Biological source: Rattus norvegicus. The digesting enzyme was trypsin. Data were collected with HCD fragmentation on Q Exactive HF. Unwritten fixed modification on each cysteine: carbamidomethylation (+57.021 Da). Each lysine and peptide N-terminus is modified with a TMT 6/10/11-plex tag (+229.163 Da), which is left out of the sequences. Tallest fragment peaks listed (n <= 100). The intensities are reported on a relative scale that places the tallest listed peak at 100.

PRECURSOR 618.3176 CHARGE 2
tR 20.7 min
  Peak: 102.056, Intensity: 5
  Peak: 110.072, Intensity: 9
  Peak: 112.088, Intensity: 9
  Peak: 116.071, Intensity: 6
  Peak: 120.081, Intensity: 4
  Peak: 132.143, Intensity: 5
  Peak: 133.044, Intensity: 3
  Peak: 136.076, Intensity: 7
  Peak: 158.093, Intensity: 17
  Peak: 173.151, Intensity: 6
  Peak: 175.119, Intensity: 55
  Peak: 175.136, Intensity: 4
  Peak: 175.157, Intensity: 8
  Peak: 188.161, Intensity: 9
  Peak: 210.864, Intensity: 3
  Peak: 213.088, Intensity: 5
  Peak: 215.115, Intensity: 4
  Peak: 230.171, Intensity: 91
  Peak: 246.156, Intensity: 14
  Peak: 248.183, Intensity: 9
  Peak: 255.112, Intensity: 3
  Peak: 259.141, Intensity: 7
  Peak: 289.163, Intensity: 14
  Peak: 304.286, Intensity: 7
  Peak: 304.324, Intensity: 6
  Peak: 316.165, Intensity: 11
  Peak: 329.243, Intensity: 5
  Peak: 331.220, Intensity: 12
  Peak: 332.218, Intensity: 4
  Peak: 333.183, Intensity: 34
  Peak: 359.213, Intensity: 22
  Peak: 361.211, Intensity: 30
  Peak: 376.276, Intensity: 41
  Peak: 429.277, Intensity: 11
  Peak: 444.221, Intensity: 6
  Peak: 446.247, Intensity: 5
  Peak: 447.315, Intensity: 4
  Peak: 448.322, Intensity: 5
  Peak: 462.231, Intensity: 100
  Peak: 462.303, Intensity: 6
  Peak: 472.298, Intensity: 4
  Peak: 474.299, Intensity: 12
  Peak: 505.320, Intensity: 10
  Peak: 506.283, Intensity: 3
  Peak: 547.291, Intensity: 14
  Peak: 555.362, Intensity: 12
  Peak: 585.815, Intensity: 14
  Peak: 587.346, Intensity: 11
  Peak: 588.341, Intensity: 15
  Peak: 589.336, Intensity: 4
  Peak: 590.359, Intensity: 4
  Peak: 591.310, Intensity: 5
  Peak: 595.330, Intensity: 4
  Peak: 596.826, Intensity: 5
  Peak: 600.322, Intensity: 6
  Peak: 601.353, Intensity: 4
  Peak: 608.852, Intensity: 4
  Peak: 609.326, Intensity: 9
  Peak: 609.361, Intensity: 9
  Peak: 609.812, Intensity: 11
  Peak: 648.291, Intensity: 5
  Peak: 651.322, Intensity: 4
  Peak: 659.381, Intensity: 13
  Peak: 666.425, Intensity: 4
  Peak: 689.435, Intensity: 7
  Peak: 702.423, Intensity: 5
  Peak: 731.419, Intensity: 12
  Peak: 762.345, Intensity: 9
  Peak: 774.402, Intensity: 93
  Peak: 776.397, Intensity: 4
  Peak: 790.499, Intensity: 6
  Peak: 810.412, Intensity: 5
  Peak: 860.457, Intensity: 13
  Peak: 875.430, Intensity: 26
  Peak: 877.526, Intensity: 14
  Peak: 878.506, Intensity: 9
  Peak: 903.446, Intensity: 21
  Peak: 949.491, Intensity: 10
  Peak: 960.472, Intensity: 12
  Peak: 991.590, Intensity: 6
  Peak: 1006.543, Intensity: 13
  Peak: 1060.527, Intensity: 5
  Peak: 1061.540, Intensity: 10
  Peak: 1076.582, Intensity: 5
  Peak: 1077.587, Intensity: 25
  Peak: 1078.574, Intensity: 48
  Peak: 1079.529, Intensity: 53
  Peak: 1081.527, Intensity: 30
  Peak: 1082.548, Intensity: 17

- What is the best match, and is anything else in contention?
  1. MLNADEGTR	99%

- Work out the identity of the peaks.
  462.231 y4
774.402 b5
230.171 cleaved tag
175.119 y1
333.183 y3
361.211 b1
875.430 y8
903.446 b6
158.093 y1-NH3
588.341 b3
659.381 b4
960.472 b7
474.299 b2
316.165 y3-NH3
609.812 p-NH3^2+
112.088 Imm-R-NH3
762.345 y7
259.141 y2-NH3
444.221 y4-H2O
648.291 y6
102.056 Imm-E